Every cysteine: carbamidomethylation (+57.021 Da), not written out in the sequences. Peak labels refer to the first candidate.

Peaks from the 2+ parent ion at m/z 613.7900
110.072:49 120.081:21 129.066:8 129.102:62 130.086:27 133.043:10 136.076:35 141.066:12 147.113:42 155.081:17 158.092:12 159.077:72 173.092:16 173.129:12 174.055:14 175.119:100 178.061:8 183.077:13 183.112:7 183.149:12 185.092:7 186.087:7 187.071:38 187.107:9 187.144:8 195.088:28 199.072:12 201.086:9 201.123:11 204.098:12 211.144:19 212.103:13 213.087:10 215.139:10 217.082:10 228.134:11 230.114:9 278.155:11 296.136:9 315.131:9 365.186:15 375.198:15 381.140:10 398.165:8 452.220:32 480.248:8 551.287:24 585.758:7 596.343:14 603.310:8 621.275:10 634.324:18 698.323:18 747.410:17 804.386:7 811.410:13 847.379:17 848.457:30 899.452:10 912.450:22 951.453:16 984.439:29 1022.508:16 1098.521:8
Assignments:
147.113 y1
278.155 y2
365.186 y3
452.220 y4
551.287 y5
698.323 y6
811.410 y7
912.450 y8
187.071 b2
315.131 b3
129.102 y1-H2O
130.086 y1-NH3
634.324 y6-CH4SO
747.410 y7-CH4SO
848.457 y8-CH4SO
1022.508 y9-H2O
398.165 b4-H2O
159.077 a2
Peptide candidates:
1. DAQTLM[Oxidation]VSSMK: secure
Calculated mass: 1225.5683 Da | Precursor mass error: -2.3 ppm | Neutral mass: 1225.565 Da | Order not fixed by the main ion series: D1-A2

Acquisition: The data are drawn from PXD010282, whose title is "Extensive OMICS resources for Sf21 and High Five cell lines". Species in the dataset: Spodoptera frugiperda and Trichoplusia ni. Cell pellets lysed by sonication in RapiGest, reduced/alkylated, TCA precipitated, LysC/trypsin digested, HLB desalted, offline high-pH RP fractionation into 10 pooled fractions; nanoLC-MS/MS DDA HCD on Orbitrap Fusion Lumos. The sample: strain: Sf21; material: cells; extract: tryptic peptides, high pH reversed-phase prefractionated; method: MaxQuant Andromeda peak list, HCD FTMS. Peptides were generated by digestion with trypsin. The peak lists were processed by MaxQuant, which moves fragments of known charge to their 1+ m/z.